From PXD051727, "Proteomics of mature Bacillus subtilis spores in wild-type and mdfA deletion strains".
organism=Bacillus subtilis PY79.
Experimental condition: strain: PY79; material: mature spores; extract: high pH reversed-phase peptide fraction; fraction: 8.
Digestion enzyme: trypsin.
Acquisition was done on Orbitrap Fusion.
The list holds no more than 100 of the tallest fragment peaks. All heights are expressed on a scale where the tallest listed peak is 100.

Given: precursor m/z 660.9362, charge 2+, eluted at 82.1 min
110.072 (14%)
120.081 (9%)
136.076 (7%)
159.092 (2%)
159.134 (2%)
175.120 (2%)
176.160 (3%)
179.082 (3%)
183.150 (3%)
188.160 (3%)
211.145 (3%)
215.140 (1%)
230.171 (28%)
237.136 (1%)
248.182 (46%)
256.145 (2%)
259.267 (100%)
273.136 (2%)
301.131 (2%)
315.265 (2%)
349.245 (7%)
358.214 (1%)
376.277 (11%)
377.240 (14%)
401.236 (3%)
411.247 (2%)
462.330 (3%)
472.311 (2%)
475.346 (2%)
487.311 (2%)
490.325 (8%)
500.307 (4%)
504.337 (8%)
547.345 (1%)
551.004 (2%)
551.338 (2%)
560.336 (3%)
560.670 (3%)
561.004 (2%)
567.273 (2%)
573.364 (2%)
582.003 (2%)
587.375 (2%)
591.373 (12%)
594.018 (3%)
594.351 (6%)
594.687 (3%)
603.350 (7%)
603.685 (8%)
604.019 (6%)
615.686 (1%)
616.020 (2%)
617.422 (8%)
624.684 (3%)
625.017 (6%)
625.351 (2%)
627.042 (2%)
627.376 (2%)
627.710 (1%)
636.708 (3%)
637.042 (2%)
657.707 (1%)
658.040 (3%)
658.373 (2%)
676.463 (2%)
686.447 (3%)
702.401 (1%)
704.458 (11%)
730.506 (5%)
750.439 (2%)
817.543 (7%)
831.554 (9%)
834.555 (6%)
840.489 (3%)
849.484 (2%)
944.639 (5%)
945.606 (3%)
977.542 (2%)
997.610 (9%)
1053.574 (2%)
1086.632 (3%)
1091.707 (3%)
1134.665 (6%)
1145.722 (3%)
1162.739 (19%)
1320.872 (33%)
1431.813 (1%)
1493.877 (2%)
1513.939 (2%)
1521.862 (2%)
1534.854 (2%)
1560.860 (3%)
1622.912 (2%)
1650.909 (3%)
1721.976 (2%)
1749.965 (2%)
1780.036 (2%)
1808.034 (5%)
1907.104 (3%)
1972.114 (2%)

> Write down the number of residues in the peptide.
7 residues in total.

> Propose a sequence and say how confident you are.
(tmt)-FITLLQK(tmt) (secure)

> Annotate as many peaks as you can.
120.081 imm F, 230.171 intact tag, 349.245 a1, 376.277 y1, 377.240 b1, 462.330 a2, 472.311 b2-H2O, 487.311 y2-NH3, 490.325 b2, 504.337 y2, 573.364 b3-H2O, 591.373 b3, 617.422 y3, 676.463 a4, 686.447 b4-H2O, 704.458 b4, 730.506 y4, 817.543 b5, 831.554 y5, 944.639 y6, 945.606 b6, 1320.872 parent

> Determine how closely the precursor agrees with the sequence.
A theoretical m/z of 660.9364 puts the error at -0.3 ppm.